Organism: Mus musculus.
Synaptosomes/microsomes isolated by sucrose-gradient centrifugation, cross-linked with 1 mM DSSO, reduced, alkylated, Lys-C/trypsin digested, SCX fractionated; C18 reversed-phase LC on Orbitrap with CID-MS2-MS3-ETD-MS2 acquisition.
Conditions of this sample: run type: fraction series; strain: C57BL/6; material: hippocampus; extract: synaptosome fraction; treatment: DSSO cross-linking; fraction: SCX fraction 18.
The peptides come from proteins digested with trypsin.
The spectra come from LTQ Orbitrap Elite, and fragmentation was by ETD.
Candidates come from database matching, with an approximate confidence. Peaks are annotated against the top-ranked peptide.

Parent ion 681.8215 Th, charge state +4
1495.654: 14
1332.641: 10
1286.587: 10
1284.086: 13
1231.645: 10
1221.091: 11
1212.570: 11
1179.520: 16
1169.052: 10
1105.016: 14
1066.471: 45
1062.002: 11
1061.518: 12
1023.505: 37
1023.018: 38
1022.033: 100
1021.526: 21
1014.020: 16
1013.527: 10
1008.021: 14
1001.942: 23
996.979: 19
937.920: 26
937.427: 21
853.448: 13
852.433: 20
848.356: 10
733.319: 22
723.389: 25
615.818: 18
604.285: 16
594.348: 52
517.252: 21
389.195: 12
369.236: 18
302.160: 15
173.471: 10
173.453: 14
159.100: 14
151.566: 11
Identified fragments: z5 594.348, c19²⁺ 1066.471, z6 723.389, c18²⁺ 1001.942, c6 733.319, c17²⁺ 937.427, c4 517.252, z7 852.433, z18²⁺ 996.979, z3 369.236, z11²⁺ 615.818, c5 604.285, c2 302.160, z1 159.100, z20²⁺ 1105.016, c13 1495.654, c23²⁺ 1284.086, c3 389.195, z19²⁺ 1061.518, z22²⁺ 1212.570, c7 848.356, z21²⁺ 1169.052, z11+H 1231.645
Peptide call: HFSQSEDTGNEVFGALHEEQPLPR
Confidence: 0.99
Chemical formula: C118H174N34O41; Precursor mass error: -0.2 ppm; Bonds covered: 12 of 23; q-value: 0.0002; From protein: Ral GTPase-activating protein subunit alpha-1 (Ralgapa1, Q6GYP7); Residues: 770-793; Organism: Mus musculus; Order not shown by the fragments: H1-F2, T8-F13, G14-H17, Q20-P21, L22-P23